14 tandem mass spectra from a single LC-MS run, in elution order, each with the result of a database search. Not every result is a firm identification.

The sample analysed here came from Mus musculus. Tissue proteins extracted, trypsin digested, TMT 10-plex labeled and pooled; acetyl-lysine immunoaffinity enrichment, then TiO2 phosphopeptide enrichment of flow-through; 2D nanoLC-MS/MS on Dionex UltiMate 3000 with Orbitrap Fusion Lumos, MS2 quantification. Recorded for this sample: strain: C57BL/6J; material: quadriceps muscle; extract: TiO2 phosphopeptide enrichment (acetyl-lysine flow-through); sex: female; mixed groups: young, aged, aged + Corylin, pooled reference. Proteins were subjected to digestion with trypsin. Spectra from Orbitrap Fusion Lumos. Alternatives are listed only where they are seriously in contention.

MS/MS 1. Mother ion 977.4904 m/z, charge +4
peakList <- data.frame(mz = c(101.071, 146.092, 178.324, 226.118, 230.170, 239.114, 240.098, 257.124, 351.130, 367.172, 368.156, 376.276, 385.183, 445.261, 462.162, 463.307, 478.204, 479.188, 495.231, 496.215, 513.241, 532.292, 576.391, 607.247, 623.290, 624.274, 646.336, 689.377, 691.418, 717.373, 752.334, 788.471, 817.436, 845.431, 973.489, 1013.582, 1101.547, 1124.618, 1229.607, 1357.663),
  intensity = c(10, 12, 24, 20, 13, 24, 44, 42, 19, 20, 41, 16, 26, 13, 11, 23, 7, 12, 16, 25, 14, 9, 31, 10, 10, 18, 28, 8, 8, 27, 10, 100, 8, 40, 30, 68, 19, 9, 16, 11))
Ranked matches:
  (tmt)-GSASNAQQQQQQQQQQQQQQQQQPQPDLSK(tmt) | secure, 99%
Precursor error: -1.2 ppm | Bonds covered: 15 of 29 | Species: Mus musculus
Marked peaks: immonium Q = 101.071, internal-QP = 226.118, whole tag = 230.170, internal-QQ = 257.124, y1 = 376.276, internal-QQQ = 385.183, b3 = 445.261, y2 = 463.307, internal-QQQQ = 513.241, b4 = 532.292, y3 = 576.391, b5 = 646.336, a6 = 689.377, y4 = 691.418, b6 = 717.373, y5 = 788.471, a7 = 817.436, b7 = 845.431, b8 = 973.489, y7 = 1013.582, b9 = 1101.547, y8-NH3 = 1124.618, b10 = 1229.607, b11 = 1357.663

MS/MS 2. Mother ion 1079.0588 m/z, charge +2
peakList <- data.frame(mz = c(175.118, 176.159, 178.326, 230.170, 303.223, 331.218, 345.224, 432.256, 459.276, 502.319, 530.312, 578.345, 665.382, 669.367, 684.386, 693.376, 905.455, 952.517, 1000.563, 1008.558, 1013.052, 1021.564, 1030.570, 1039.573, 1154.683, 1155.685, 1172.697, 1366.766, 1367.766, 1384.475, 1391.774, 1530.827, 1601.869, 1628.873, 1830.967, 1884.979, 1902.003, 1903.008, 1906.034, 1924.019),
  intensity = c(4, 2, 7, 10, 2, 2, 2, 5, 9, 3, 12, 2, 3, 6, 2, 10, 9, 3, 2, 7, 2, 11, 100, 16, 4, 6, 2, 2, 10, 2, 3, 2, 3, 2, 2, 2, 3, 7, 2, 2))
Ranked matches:
  (tmt)-TQAYPDQK(tmt)PGT(ph)SGLR | probable, 90%
  (tmt)-TQAYPDQK(tmt)PGTS(ph)GLR | outside chance, 5%
Precursor error: -0.1 ppm | Bonds covered: 8 of 14 | Species: Mus musculus
Marked peaks under the best match: y1 = 175.118, whole tag = 230.170, a1 = 303.223, b1 = 331.218, y3 = 345.224, y4 = 432.256, b2 = 459.276, a3 = 502.319, b3 = 530.312, a4 = 665.382, y7-H3PO4 = 669.367, b4 = 693.376, b6 = 905.455, y9-H3PO4 = 1154.683, y11-H3PO4 = 1366.766

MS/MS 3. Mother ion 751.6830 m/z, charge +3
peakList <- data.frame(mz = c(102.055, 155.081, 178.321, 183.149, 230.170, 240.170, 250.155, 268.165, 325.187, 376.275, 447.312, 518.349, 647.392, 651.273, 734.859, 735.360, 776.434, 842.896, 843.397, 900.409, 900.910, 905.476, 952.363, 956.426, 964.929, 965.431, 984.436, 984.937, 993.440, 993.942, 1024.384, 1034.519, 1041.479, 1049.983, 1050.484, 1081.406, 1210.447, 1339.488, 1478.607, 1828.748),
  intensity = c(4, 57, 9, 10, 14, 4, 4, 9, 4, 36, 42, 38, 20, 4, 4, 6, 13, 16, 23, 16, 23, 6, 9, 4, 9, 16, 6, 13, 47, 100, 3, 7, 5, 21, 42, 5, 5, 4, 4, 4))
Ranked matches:
  (tmt)-K(tmt)GTGDC(mmts)S(ph)DEEVDGK(tmt) | favoured, 70%
  (tmt)-K(tmt)GT(ph)GDC(mmts)SDEEVDGK(tmt) | outside chance, 20%
Species: Mus musculus
Marked peaks under the best match: immonium E = 102.055, whole tag = 230.170, y1 = 376.275, y4 = 647.392, y5 = 776.434, y6 = 905.476

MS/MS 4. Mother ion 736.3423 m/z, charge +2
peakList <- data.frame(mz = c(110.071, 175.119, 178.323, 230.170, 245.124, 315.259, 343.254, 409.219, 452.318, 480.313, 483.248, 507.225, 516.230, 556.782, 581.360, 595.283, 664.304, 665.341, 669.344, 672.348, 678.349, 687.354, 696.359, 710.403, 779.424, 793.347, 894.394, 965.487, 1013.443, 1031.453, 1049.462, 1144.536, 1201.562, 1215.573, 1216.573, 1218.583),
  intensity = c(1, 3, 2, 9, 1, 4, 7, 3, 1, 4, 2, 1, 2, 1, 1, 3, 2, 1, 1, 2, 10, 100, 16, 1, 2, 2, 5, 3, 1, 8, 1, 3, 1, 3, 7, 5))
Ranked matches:
  (tmt)-LHTES(ph)GEFSR | secure, 99%
Precursor error: -0.5 ppm | Bonds covered: 7 of 9 | Species: Mus musculus
Marked peaks: immonium H = 110.071, y1 = 175.119, whole tag = 230.170, y2-NH3 = 245.124, a1 = 315.259, b1 = 343.254, y3 = 409.219, a2 = 452.318, b2 = 480.313, b7-H3PO4(2+) = 483.248, y9-H3PO4(2+) = 516.230, b8-H3PO4(2+) = 556.782, b3 = 581.360, y5 = 595.283, y6-H3PO4 = 664.304, parent-H3PO4(2+) = 687.354, b4 = 710.403, b5-H3PO4 = 779.424, y7-H3PO4 = 793.347, y8-H3PO4 = 894.394, b7-H3PO4 = 965.487, y9-H3PO4 = 1031.453

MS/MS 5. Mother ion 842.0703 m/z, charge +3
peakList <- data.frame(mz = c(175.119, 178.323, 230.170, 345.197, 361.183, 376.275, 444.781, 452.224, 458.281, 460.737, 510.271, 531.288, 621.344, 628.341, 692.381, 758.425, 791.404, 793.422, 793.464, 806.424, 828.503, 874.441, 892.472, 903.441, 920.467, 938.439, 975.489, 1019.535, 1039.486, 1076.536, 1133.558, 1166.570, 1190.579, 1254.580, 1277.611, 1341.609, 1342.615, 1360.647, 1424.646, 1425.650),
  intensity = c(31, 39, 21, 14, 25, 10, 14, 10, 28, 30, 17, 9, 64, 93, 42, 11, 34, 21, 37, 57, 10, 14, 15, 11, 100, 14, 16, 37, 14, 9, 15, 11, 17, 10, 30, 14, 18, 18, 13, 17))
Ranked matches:
  (tmt)-DLYANT(ph)VLSGGTTMYPGIADR | outside chance, 35%
  (tmt)-DLYANT(ph)VLSGGTTMYPGLADR | outside chance, 35%
  (tmt)-DLYANTVLS(ph)GGTTMYPGIADR | outside chance, 10%
  (tmt)-DLYANTVLSGGTT(ph)MYPGIADR | outside chance, 5%
Marked peaks under the best match: y1 = 175.119, whole tag = 230.170, b1 = 345.197, y3 = 361.183, b2 = 458.281, y5 = 531.288, b3 = 621.344, y6 = 628.341, b4 = 692.381, y7 = 791.404, b5 = 806.424, y18-H3PO4(2+) = 903.441

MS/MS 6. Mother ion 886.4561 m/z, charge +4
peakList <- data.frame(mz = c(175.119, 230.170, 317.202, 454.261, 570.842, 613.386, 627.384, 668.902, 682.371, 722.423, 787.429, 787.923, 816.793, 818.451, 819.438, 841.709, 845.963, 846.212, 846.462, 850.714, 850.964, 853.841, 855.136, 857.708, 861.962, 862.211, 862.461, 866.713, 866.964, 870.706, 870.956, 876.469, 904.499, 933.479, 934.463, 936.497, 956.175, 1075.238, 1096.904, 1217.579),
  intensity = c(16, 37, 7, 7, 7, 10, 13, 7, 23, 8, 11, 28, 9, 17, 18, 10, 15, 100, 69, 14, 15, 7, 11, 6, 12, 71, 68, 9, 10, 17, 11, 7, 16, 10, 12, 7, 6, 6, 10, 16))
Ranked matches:
  (tmt)-SHIDK(tmt)TLM(ox)LNEDK(tmt)PADDYS(ph)AVLQR | probable, 90%
Precursor error: -4.0 ppm | Bonds covered: 8 of 23 | Species: Mus musculus
Marked peaks: y1 = 175.119, whole tag = 230.170, b1 = 317.202, b2 = 454.261, b6(2+) = 570.842, b7(2+) = 627.384, b4 = 682.371, y12-H3PO4(2+) = 787.429, y7-H3PO4 = 818.451, parent-H3PO4(4+) = 861.962, b17(3+) = 876.469, y8-H3PO4 = 933.479, b12(2+) = 936.497

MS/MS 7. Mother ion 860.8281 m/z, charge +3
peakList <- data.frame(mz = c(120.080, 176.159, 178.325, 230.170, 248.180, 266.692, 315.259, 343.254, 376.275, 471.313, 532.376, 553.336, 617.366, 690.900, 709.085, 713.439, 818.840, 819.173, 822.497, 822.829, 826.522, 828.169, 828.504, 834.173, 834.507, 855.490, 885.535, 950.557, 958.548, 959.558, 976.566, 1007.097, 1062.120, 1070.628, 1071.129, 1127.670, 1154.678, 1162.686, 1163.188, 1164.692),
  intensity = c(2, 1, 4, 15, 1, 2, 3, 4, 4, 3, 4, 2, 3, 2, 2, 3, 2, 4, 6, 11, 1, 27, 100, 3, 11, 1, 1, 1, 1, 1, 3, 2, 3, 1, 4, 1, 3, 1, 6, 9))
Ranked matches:
  (tmt)-IQLELNQVK(tmt)S(ph)EIDRK(tmt) | secure, 99%
Precursor error: -1.2 ppm | Bonds covered: 6 of 14
Marked peaks: whole tag = 230.170, y2(2+) = 266.692, a1 = 315.259, b1 = 343.254, y1 = 376.275, b2 = 471.313, y2 = 532.376, b4 = 713.439, b5 = 826.522, parent-H3PO4(3+) = 828.169, y11-H3PO4(2+) = 885.535, y6-H3PO4 = 958.548, y14-H3PO4(2+) = 1070.628

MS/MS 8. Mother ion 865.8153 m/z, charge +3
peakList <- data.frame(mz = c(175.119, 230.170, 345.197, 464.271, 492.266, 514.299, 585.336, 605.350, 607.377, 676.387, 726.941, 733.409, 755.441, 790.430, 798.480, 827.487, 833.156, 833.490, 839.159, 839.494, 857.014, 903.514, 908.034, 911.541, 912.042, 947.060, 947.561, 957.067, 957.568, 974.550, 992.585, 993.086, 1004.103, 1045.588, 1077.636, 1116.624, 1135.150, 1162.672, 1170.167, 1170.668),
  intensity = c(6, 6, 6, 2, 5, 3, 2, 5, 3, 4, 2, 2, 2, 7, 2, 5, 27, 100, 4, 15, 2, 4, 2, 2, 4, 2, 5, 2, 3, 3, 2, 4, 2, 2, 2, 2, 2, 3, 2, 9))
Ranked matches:
  (tmt)-DFLAGGIAAAVS(ph)K(tmt)TAVAPIER | probable, 90%
  (tmt)-DFLAGGIAAAVSK(tmt)T(ph)AVAPIER | outside chance, 5%
Precursor error: +0.1 ppm | Bonds covered: 15 of 20 | Species: Mus musculus
Marked peaks under the best match: y1 = 175.119, whole tag = 230.170, b1 = 345.197, a2 = 464.271, b2 = 492.266, y4 = 514.299, y5 = 585.336, b3 = 605.350, y9(2+) = 607.377, b4 = 676.387, y12-H3PO4(2+) = 726.941, b5 = 733.409, y7 = 755.441, b6 = 790.430, parent-H3PO4(3+) = 833.156, b7 = 903.514, y17-H3PO4(2+) = 911.541, y17-H3PO4(2+) M+1 = 912.042, y18-H3PO4(2+) = 947.060, y18-H3PO4(2+) M+1 = 947.561, b16-H3PO4(2+) = 957.067, b16-H3PO4(2+) M+1 = 957.568, b8 = 974.550, b17-H3PO4(2+) = 992.585, b17-H3PO4(2+) M+1 = 993.086, b9 = 1045.588, b10 = 1116.624

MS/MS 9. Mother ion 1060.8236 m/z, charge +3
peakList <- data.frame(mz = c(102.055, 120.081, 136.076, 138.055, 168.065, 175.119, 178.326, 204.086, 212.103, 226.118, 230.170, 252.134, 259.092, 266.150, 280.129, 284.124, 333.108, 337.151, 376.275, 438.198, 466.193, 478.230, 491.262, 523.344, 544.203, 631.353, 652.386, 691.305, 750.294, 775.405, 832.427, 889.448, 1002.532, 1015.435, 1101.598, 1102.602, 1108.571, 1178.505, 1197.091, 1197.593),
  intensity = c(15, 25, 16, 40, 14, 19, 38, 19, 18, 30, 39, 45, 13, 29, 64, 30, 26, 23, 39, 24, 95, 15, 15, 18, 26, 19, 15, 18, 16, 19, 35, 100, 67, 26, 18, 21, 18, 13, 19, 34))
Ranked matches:
  (ac)-AS(ph)PGEPQPPAPDTSSFDYLVIGGGSGGLASAR | probable, 90%
Precursor error: +1.3 ppm | Bonds covered: 7 of 31 | Species: Mus musculus
Marked peaks: immonium E = 102.055, immonium F = 120.081, immonium Y = 136.076, y1 = 175.119, internal-PQ = 226.118, internal-PPA = 266.150, b3-H3PO4 = 280.129, internal-PGE = 284.124, b4-H3PO4 = 337.151, b5-H3PO4 = 466.193, internal-PPAPD = 478.230, internal-PQPPA = 491.262, y7 = 631.353, b7-H3PO4 = 691.305, y9 = 775.405, y10 = 832.427, y11 = 889.448, y12 = 1002.532, y13 = 1101.598, y13 M+1 = 1102.602

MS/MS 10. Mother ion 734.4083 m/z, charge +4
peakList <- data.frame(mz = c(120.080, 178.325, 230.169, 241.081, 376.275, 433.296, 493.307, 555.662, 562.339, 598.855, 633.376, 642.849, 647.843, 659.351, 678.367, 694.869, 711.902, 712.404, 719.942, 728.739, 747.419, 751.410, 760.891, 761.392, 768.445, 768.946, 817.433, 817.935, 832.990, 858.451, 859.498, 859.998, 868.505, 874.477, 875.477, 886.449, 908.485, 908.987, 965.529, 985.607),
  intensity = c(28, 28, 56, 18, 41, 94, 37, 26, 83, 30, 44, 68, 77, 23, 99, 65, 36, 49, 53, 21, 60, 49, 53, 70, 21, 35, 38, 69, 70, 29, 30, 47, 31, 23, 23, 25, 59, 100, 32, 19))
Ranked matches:
  (tmt)-ETK(tmt)VS(ph)PNPELLSLLQNAEGK(tmt) | favoured, 80%
  (tmt)-ET(ph)K(tmt)VSPNPELLSLLQNAEGK(tmt) | outside chance, 20%
Species: Mus musculus
Marked peaks under the best match: whole tag = 230.169, y1 = 376.275, y2 = 433.296, b5-H3PO4(2+) = 493.307, y3 = 562.339, b7-H3PO4(2+) = 598.855, y4 = 633.376, b7(2+) = 647.843, b9-H3PO4(2+) = 711.902, b9-H3PO4(2+) M+1 = 712.404, y5 = 747.419, b9(2+) = 760.891, b9(2+) M+1 = 761.392, b10-H3PO4(2+) = 768.445, b10-H3PO4(2+) M+1 = 768.946, b10(2+) = 817.433, b10(2+) M+1 = 817.935, y6-NH3 = 858.451, b12-H3PO4(2+) = 868.505, y6 = 875.477, b12-H2O(2+) = 908.485, b12-H2O(2+) M+1 = 908.987, b5-H3PO4 = 985.607

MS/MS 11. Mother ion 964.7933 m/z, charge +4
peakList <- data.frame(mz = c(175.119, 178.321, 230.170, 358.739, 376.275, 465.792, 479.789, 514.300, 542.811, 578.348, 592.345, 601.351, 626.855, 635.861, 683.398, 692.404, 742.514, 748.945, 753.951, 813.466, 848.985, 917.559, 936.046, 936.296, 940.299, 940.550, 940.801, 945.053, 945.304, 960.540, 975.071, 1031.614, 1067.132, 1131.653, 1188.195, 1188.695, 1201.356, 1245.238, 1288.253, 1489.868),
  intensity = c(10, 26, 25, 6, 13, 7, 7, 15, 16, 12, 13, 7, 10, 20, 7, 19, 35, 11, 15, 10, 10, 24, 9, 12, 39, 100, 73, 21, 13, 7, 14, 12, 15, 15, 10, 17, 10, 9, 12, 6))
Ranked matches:
  (tmt)-K(tmt)EGNAS(ph)GVSLLEALDTILPPTRPTDK(tmt)PLR | probable, 95%
Precursor error: -1.0 ppm | Bonds covered: 12 of 28 | Species: Mus musculus
Marked peaks: y1 = 175.119, whole tag = 230.170, b2(2+) = 358.739, b5(2+) = 479.789, b6-H3PO4(2+) = 514.300, b7-H3PO4(2+) = 542.811, b8-H3PO4(2+) = 592.345, b9-H3PO4(2+) = 635.861, b10-H3PO4(2+) = 692.404, y4 = 742.514, b11-H3PO4(2+) = 748.945, y11(2+) = 753.951, b12-H3PO4(2+) = 813.466, b13-H3PO4(2+) = 848.985, y14(2+) = 917.559, parent-H3PO4(4+) = 940.299, parent-H3PO4(4+) M+1 = 940.550, parent-H3PO4(4+) M+2 = 940.801, parent-NH3(4+) = 960.540, y15(2+) = 975.071, y16(2+) = 1031.614, y17(2+) = 1067.132, y18(2+) = 1131.653, y19(2+) = 1188.195, y19(2+) M+1 = 1188.695, y21(2+) = 1288.253, y11-NH3 = 1489.868

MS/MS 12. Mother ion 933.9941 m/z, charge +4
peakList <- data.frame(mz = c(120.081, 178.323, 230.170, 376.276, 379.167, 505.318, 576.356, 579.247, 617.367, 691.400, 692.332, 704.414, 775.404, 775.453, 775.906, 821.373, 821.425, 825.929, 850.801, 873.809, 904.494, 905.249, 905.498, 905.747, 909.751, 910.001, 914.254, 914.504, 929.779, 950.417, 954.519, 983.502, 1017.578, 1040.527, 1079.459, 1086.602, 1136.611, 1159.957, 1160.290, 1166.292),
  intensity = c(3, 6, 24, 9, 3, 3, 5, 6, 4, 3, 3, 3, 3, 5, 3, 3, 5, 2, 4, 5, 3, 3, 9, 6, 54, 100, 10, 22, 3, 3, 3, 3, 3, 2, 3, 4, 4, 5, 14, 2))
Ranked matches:
  (tmt)-C(mmts)AELEEELK(tmt)TVTNNLK(tmt)S(ph)LEAQAEK(tmt) | probable, 85%
  (tmt)-C(mmts)AELEEELK(tmt)TVT(ph)NNLK(tmt)SLEAQAEK(tmt) | outside chance, 15%
Precursor error: -1.7 ppm | Bonds covered: 15 of 23 | Species: Mus musculus
Marked peaks under the best match: whole tag = 230.170, y1 = 376.276, b1 = 379.167, y2 = 505.318, y3 = 576.356, b3 = 579.247, b4 = 692.332, y4 = 704.414, b9(2+) = 775.404, y5 = 775.453, b9(2+) M+1 = 775.906, b5 = 821.373, b10(2+) = 825.929, y6 = 904.494, b6 = 950.417, y7 = 1017.578, b7 = 1079.459, y8-H3PO4 = 1086.602

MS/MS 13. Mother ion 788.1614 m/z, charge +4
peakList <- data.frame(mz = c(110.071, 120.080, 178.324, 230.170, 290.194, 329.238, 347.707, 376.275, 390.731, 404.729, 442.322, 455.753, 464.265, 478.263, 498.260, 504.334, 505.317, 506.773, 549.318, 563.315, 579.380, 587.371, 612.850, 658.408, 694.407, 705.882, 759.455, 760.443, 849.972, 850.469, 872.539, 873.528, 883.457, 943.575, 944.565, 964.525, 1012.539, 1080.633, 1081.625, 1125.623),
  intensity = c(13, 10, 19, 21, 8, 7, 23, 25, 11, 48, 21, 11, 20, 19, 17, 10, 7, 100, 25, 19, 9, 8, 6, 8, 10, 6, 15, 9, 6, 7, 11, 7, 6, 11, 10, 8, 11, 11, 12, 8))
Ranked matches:
  (tmt)-VIHDNFGIVEGLM(ox)TTVHAITAT(ph)QK(tmt) | probable, 85%
Precursor error: -7.4 ppm | Bonds covered: 12 of 23
Marked peaks: immonium H = 110.071, immonium F = 120.080, whole tag = 230.170, b3(2+) = 290.194, b1 = 329.238, b4(2+) = 347.707, y1 = 376.275, b5(2+) = 404.729, b2 = 442.322, b6(2+) = 478.263, b7-NH3(2+) = 498.260, y2 = 504.334, b7(2+) = 506.773, b8(2+) = 563.315, b3 = 579.380, y3-H3PO4 = 587.371, b9(2+) = 612.850, y4-H3PO4 = 658.408, b4 = 694.407, b11(2+) = 705.882, y5-H3PO4 = 759.455, y14-H3PO4(2+) = 849.972, y14-H3PO4(2+) M+1 = 850.469, y6-H3PO4 = 872.539, y7-H3PO4 = 943.575, b7 = 1012.539, y8-H3PO4 = 1080.633, b8 = 1125.623

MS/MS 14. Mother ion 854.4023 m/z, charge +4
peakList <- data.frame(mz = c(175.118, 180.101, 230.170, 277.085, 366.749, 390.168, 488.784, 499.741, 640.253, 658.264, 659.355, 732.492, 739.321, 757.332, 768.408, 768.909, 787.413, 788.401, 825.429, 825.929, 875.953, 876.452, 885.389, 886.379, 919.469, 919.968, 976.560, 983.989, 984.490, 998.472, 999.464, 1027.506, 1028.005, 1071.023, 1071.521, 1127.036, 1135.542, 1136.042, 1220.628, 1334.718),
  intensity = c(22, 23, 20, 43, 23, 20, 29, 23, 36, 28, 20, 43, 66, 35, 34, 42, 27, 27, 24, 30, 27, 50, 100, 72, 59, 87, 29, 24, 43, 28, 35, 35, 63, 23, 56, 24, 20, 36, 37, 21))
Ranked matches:
  (tmt)-SS(ph)SSVQLM(ox)ESSESTNTTIEDEDTK(tmt)VR | uncertain, 55%
  (tmt)-S(ph)SSSVQLM(ox)ESSESTNTTIEDEDTK(tmt)VR | outside chance, 25%
  (tmt)-SSS(ph)SVQLM(ox)ESSESTNTTIEDEDTK(tmt)VR | outside chance, 15%
Species: Mus musculus
Marked peaks under the best match: y1 = 175.118, whole tag = 230.170, internal-M(ox)E = 277.085, y4(2+) = 366.749, internal-LM(ox)E = 390.168, y6(2+) = 488.784, b4-H2O = 640.253, b4 = 658.264, b5-H3PO4 = 659.355, y4 = 732.492, b5-H2O = 739.321, b5 = 757.332, y11(2+) = 768.408, y11(2+) M+1 = 768.909, b6-H3PO4 = 787.413, y12(2+) = 825.429, y12(2+) M+1 = 825.929, y13(2+) = 875.953, y13(2+) M+1 = 876.452, b6 = 885.389, y14(2+) = 919.469, y14(2+) M+1 = 919.968, y6 = 976.560, y15(2+) = 983.989, y15(2+) M+1 = 984.490, b7 = 998.472, y16(2+) = 1027.506, y16(2+) M+1 = 1028.005, y17(2+) = 1071.023, y17(2+) M+1 = 1071.521, y18-NH3(2+) = 1127.036, y18(2+) = 1135.542, y18(2+) M+1 = 1136.042, y8 = 1220.628